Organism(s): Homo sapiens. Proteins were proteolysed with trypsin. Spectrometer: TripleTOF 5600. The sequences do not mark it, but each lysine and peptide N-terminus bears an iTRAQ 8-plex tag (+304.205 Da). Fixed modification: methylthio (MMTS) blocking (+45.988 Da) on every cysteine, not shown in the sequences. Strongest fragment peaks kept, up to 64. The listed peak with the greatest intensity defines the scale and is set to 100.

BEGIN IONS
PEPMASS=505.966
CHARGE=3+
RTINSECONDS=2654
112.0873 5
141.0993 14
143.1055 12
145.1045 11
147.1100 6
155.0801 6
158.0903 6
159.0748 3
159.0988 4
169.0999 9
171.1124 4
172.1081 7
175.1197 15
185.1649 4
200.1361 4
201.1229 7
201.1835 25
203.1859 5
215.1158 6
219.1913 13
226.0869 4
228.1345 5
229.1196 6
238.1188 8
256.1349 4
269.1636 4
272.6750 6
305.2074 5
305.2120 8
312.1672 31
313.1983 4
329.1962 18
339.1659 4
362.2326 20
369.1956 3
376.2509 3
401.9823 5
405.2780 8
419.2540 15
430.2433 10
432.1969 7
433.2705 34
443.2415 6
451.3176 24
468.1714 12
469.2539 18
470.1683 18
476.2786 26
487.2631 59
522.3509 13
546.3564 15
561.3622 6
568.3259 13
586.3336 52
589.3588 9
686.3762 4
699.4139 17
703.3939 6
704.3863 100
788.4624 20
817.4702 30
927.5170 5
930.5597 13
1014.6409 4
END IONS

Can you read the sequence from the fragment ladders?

A precursor at m/z 505.966 with charge 3+ means a neutral mass of 1514.876 Da.

Beginning at water plus a proton (19.018), read the y ions from the C-terminus:
y1 175.1197: +156.1019 = R
y3 329.1962: +154.0765 = possibly G + P
y4 430.2433: +101.0471 = T
y5 487.2631: +57.0198 = G
y6 586.3336: +99.0705 = V
y7 699.4139: +113.0803 = L/I
y9 927.5170: +228.1031 = possibly D + L/I, or E + V, or M + P, or N + N
Step from the last y ion to MH+: 588.37 = possibly Q + R, after taking off the terminal +304.21

b ladder from the N-terminus, baseline proton = 1.007:
b1 419.2540: +418.2467 = N with the terminal +304.21
b2 476.2786: +57.0246 = G
b3 589.3588: +113.0802 = L/I
b4 704.3863: +115.0275 = D
b5 817.4702: +113.0839 = L/I
b6 930.5597: +113.0895 = L/I

So far the sequence reads NGLDLLVGT(154.0765 Da)R, with masses in place of the unread parts. Leu and Ile weigh the same, so both are written L.

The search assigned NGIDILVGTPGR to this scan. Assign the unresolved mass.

PG accounts for the 154.0765 gap (calc. 154.074).
Whole peptide: calculated 1514.872 Da, measured 1514.876.

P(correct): 99%
Peak identities: y1+ (175.12), y3+ (329.20), y4+ (430.24), y5+ (487.26), y6+ (586.33), y7+ (699.41), y9+ (927.52), b1+ (419.25), b2+ (476.28), b3+ (589.36), b4+ (704.39), b5+ (817.47), b6+ (930.56), y1-NH3+ (158.09), y2-NH3+ (215.12), y3-NH3+ (312.17), y5-H2O+ (469.25), y6-H2O+ (568.33), b4-H2O+ (686.38), a3+ (561.36), PG internal (155.08), GT internal (159.07), GI internal (171.11), ID-CO internal (201.12), ID internal (229.12), R-NH3 immonium (112.09), intact tag (305.21)